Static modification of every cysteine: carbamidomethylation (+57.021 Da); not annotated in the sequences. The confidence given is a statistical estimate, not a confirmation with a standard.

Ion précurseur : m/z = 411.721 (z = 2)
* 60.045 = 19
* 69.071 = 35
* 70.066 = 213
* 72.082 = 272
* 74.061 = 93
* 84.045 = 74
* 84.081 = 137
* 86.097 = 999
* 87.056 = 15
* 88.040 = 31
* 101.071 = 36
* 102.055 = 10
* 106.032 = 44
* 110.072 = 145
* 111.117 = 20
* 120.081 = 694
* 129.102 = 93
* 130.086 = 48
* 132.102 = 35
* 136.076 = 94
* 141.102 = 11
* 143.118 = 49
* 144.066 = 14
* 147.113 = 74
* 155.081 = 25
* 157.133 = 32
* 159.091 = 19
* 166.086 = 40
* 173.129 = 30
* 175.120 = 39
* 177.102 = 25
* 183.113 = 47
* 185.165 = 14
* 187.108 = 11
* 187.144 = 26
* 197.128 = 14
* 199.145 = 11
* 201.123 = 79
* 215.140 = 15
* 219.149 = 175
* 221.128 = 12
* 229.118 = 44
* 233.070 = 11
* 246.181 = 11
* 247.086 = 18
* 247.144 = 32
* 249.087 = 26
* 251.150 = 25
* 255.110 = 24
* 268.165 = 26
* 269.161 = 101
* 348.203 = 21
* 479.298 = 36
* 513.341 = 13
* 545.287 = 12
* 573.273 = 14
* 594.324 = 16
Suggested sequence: LDDPLHL 30%
Precursor neutral mass: 821.427 Da
Explained peaks: 70.066 imm. P, 86.097 imm. L/I, 88.040 imm. D, 110.072 imm. H, 132.102 y(1), 201.123 a(2), 229.118 b(2), 251.150 y(2)-H2O, 269.161 y(2), 348.203 int PLH, 479.298 y(4), 594.324 y(5)

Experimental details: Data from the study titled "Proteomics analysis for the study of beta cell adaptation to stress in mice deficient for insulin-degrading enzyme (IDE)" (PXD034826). Organism of origin: Mus musculus. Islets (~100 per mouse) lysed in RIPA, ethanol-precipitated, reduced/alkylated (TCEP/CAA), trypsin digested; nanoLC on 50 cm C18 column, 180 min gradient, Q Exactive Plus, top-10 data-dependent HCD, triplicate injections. Sample details: strain: NOD; material: pancreatic islets. Proteolysis was carried out with trypsin. Note that fragments of known charge are reported as if singly charged.